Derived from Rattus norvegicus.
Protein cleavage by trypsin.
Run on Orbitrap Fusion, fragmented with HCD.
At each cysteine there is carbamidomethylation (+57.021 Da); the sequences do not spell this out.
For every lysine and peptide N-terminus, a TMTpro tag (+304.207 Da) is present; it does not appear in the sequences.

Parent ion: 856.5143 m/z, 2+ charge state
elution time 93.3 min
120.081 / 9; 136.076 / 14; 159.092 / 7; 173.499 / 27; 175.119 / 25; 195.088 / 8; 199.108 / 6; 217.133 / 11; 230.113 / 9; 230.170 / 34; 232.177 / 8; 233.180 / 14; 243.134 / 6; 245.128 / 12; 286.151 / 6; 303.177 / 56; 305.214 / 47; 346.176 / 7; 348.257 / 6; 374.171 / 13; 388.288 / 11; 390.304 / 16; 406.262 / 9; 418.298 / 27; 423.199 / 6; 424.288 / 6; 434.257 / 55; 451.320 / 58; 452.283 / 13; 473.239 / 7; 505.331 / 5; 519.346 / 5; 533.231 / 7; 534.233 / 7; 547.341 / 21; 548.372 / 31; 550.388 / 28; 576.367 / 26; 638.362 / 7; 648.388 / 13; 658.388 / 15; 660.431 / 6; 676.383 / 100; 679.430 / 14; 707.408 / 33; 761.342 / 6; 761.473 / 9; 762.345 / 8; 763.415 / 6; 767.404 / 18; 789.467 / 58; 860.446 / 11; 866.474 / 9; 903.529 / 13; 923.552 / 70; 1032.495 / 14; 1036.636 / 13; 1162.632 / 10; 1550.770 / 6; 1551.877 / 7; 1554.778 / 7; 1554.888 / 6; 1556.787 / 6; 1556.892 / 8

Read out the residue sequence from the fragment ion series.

The precursor has m/z 856.5143 and charge 2+, which gives a neutral mass of 1711.014 Da.

y ions: C-terminus first, starting mass water plus a proton (19.018):
y1 451.320: +432.302 = K(+304.21)
y2 550.388: +99.068 = V
y3 679.430: +129.042 = E
y5 923.552: +244.122 = a gap that may be F + P, or L/I + M (this step gives no order)
y6 1036.636: +113.084 = L/I
From the last y ion to the intact peptide (MH+): 675.39 = a gap, left open

The b ions, taken from the N-terminus, build up from a proton (1.007):
b1 434.257: +433.250 = E with the terminal +304.21
b2 547.341: +113.084 = L/I
b3 676.383: +129.042 = E
b4 789.467: +113.084 = L/I
b 1162.632: +373.165 = a gap, left open
Beyond the last b ion, up to the whole peptide (MH+, less water): 531.38 = a gap that may be K(+304.21) + V (this step gives no order)

The steps fix ELEL[244.122]EVK, where a mass stands for residues that they leave open. Each L may be isoleucine.

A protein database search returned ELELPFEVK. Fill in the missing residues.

- PF: calculated 244.121, observed 244.122
The peptide's calculated mass is 1711.005 Da.

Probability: 90%
Explained peaks:
451.320	y1
550.388	y2
679.430	y3
923.552	y5
1036.636	y6
434.257	b1
547.341	b2
676.383	b3
789.467	b4
1162.632	b7
406.262	a1
519.346	a2
648.388	a3
761.473	a4
217.133	int. PF-CO
243.134	int. LE
245.128	int. PF
374.171	int. PFE
473.239	int. PFEV
120.081	Imm-F
305.214	tag ion